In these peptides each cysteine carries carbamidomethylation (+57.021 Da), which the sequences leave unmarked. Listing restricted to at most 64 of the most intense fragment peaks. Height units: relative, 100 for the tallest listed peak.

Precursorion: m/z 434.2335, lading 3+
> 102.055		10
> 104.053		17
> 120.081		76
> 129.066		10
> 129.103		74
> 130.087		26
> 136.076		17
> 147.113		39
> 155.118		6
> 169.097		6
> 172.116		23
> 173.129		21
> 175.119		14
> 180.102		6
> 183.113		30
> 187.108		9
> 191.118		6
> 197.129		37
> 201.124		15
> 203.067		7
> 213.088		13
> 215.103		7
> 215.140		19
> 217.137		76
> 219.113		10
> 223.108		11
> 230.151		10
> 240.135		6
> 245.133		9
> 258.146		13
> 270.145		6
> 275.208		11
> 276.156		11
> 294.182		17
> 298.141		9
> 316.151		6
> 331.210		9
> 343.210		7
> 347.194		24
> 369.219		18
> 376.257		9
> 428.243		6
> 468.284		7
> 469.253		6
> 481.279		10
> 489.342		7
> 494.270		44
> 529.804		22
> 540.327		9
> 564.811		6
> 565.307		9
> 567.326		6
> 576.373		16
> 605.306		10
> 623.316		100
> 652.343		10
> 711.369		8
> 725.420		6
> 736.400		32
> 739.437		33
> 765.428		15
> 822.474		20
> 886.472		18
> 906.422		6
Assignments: 104.053 imm. M, 129.103 y1-H2O, 130.087 y1-NH3, 136.076 imm. Y, 147.113 y1, 187.108 a2, 215.103 b2, 275.208 y2, 376.257 y3, 489.342 y4, 576.373 y5, 739.437 y6, 822.474 y7-CH4SO, 886.472 y7
Leading candidate: VDSLM[+15.9949]YSLTKK
How sure: confident, 99%
Share of listed intensity explained: 26% | Cleavages seen: 8 of 10 | Measured neutral mass: 1299.679 Da | Residues whose order the peaks leave open: V1-D2, S3-L4

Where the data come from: Species sampled: Borreliella burgdorferi. Sample conditions: run type: fraction series; strain: B31-5A4; extract: total proteome, high pH reversed-phase fractionation; fraction: fraction 12.